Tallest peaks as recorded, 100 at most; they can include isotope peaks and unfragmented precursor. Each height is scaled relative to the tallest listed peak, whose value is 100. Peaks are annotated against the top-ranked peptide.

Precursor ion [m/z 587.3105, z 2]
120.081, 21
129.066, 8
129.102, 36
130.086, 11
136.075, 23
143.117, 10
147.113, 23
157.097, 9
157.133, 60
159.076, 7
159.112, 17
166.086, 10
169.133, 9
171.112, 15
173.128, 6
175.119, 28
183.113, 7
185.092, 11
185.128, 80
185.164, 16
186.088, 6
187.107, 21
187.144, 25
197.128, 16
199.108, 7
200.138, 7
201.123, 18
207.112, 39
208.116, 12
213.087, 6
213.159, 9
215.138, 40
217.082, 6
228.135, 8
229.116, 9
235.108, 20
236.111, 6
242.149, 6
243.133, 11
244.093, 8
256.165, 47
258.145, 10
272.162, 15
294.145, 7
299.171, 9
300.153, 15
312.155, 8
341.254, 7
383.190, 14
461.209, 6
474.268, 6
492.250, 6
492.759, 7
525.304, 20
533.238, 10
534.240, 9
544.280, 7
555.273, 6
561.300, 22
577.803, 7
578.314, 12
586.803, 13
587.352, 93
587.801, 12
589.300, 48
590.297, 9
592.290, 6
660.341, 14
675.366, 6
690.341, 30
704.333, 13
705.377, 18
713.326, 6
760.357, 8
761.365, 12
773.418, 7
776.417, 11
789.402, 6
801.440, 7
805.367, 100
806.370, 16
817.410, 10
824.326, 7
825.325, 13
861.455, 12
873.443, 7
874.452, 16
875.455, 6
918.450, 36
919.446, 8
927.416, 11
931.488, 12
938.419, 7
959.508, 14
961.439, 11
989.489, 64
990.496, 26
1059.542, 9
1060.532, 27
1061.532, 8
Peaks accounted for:
175.12	y1 +R
474.27	y4 +GIE
561.30	y5 +S
690.34	y6 +E
805.37	y7 +D
918.45	y8 +I
989.49	y9 +A
1060.53	y10 +A
185.13	b2 +LA
256.17	b3 +A
157.13	a2
258.15	internal SGI
300.15	internal AID
806.37	y7 iso1
919.45	y8 iso1
990.50	y9 iso1
1061.53	y10 iso1
Peptide matches: {"LAAIDESGIER": 0.99}
Chemical formula: C49H84N14O19 | Monoisotopic mass: 1172.6037 Da | Matched intensity: 35% | Bond coverage: 8 of 10 | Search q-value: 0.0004 | Precursor neutral mass: 1172.606 Da

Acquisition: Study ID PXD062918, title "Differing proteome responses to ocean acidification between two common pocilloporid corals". Organism: Stylophora pistillata. Conditions of this sample: material: whole body tissue; treatment: seawater pCO2 ~480 ppm (control); time: 62 days; medium: seawater at 28 C; method: Q Exactive HF, label-free. Proteins were digested with trypsin. Dissociation method: HCD.